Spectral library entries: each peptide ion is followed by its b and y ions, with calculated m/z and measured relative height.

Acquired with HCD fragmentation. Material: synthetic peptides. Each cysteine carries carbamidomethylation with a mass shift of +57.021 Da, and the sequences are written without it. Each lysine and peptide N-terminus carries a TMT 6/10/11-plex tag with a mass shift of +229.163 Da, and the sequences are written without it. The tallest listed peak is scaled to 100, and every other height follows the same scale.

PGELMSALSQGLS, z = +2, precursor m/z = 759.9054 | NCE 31
1) (219.134, 9) "y2"
2) (276.155, 4) "y3"
3) (404.214, 6) "y4"
4) (513.287, 8) "b3"
5) (626.371, 23) "b4"
6) (757.412, 34) "b5"
7) (844.444, 28) "b6"
8) (915.481, 100) "b7"
9) (1028.565, 72) "b8"
10) (1115.597, 26) "b9"
11) (1243.655, 9) "b10"
12) (1300.677, 23) "b11"

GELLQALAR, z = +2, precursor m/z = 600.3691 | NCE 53
1) (175.119, 83) "y1"
2) (246.156, 9) "y2"
3) (287.192, 18) "b1"
4) (359.240, 3) "y3"
5) (416.234, 100) "b2"
6) (430.277, 6) "y4"
7) (457.277, 5) "y8(2+)"
8) (529.318, 90) "b3"
9) (558.336, 2) "y5"
10) (642.402, 37) "b4"
11) (770.461, 16) "b5"
12) (784.504, 1) "y7"
13) (841.498, 2) "b6"

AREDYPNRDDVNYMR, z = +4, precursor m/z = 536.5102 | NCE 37
1) (175.119, 28) "y1"
2) (229.158, 5) "b2(2+)"
3) (293.679, 2) "b3(2+)"
4) (301.207, 2) "b1"
5) (306.159, 5) "y2"
6) (351.193, 100) "b4(2+)"
7) (411.218, 2) "b8(3+)"
8) (427.200, 1) "y10(3+)"
9) (432.724, 12) "b5(2+)"
10) (449.560, 9) "b9(3+)"
11) (469.223, 9) "y3"
12) (481.251, 1) "b6(2+)"
13) (487.902, 40) "b10(3+)"
14) (520.925, 3) "b11(3+)"
15) (534.748, 3) "y8(2+)"
16) (538.272, 8) "b7(2+)"
17) (558.939, 18) "b12(3+)"
18) (583.266, 20) "y4"
19) (591.770, 2) "y9(2+)"
20) (613.294, 7) "b13(3+)"
21) (640.296, 27) "y10(2+)"
22) (656.974, 3) "b14(3+)"
23) (682.334, 20) "y5"
24) (701.378, 3) "b4"
25) (721.828, 40) "y11(2+)"
26) (779.341, 3) "y12(2+)"
27) (780.884, 2) "b11(2+)"
28) (797.361, 5) "y6"
29) (837.905, 8) "b12(2+)"
30) (843.862, 2) "y13(2+)"
31) (912.388, 4) "y7"
32) (919.437, 1) "b13(2+)"

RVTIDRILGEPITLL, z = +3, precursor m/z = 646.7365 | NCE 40
1) (132.102, 15) "y1"
2) (193.639, 1) "b1(2+)"
3) (245.186, 24) "y2"
4) (293.697, 3) "b3(2+)"
5) (386.271, 9) "b1"
6) (407.753, 9) "b5(2+)"
7) (485.803, 10) "b6(2+)"
8) (542.345, 5) "b7(2+)"
9) (598.887, 6) "b8(2+)"
10) (627.398, 13) "b9(2+)"
11) (691.919, 100) "b10(2+)"
12) (740.446, 36) "b11(2+)"
13) (796.988, 26) "b12(2+)"
14) (814.498, 24) "b5"
15) (847.512, 10) "b13(2+)"

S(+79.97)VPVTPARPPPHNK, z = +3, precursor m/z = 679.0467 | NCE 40
1) (314.192, 12) "y3(2+)"
2) (362.719, 14) "y4(2+)"
3) (376.276, 36) "y1"
4) (397.169, 37) "b1"
5) (411.245, 36) "y5(2+)"
6) (459.772, 37) "y6(2+)"
7) (490.319, 38) "y2"
8) (559.302, 7) "b8(2+)"
9) (621.867, 25) "y9(2+)"
10) (627.378, 20) "y3"
11) (672.391, 18) "y10(2+)"
12) (721.925, 5) "y11(2+)"
13) (724.430, 44) "y4"
14) (770.451, 100) "y12(2+)"
15) (819.986, 15) "y13(2+)"
16) (821.483, 36) "y5"
17) (918.536, 53) "y6"
18) (1242.727, 9) "y9"
19) (1343.775, 5) "y10"

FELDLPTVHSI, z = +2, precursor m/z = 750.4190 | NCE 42
1) (110.071, 100) "immonium H"
2) (219.134, 3) "y2"
3) (356.193, 12) "y3"
4) (377.239, 11) "b1"
5) (506.281, 21) "b2"
6) (619.365, 8) "b3"
7) (734.392, 76) "b4"
8) (847.476, 26) "b5"
9) (944.529, 3) "b6"
10) (1045.577, 5) "b7"

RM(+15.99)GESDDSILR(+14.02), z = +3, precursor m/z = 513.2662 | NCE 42
1) (189.135, 100) "y1"
2) (193.639, 16) "b1(2+)"
3) (302.219, 32) "y2"
4) (360.189, 1) "b4(2+)"
5) (386.271, 2) "b1"
6) (415.303, 19) "y3"
7) (461.219, 3) "b6(2+)"
8) (502.335, 68) "y4"
9) (518.732, 12) "b7(2+)"
10) (562.248, 9) "b8(2+)"
11) (617.362, 40) "y5"
12) (618.790, 1) "b9(2+)"
13) (732.389, 18) "y6"
14) (819.421, 19) "y7"
15) (948.463, 2) "y8"
16) (1005.485, 11) "y9"
17) (1036.457, 1) "b7"
18) (1123.489, 1) "b8"

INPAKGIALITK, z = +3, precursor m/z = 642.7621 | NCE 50
1) (343.254, 79) "b1"
2) (376.276, 51) "y1"
3) (457.297, 100) "b2"
4) (477.323, 65) "y2"
5) (491.826, 12) "b5(2+)"
6) (520.337, 32) "b6(2+)"
7) (554.350, 20) "b3"
8) (576.879, 29) "b7(2+)"
9) (590.407, 33) "y3"
10) (612.397, 27) "b8(2+)"
11) (625.387, 24) "b4"
12) (651.450, 2) "y8(2+)"
13) (668.939, 3) "b9(2+)"
14) (703.492, 17) "y4"
15) (725.482, 3) "b10(2+)"
16) (735.495, 3) "y10(2+)"
17) (774.529, 19) "y5"
18) (887.613, 4) "y6"
19) (944.634, 10) "y7"
20) (982.645, 4) "b5"
21) (1039.666, 8) "b6"
22) (1152.750, 5) "b7"
23) (1223.788, 2) "b8"

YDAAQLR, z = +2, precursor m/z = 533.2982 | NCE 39
1) (175.119, 88) "y1"
2) (288.203, 8) "y2"
3) (393.234, 14) "b1"
4) (416.262, 4) "y3"
5) (487.299, 8) "y4"
6) (508.260, 71) "b2"
7) (558.336, 100) "y5"
8) (579.298, 54) "b3"
9) (650.335, 65) "b4"
10) (673.363, 24) "y6"
11) (778.393, 60) "b5"
12) (891.477, 13) "b6"